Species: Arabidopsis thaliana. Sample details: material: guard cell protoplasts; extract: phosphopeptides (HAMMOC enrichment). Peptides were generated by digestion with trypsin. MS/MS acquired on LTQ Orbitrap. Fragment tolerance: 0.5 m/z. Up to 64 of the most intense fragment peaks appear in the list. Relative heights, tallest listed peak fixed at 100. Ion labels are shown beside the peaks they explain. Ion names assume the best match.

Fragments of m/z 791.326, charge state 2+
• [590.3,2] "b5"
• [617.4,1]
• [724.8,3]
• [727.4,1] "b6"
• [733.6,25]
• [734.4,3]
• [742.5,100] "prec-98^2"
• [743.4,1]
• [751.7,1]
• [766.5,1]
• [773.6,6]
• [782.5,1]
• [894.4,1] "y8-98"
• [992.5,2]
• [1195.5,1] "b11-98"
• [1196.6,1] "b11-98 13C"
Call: SYSHDHT(+79.97)GNLTNR, probability 55%; or SYSHDHTGNLT(+79.97)NR, probability 35%
Observed mass: 1580.637 Da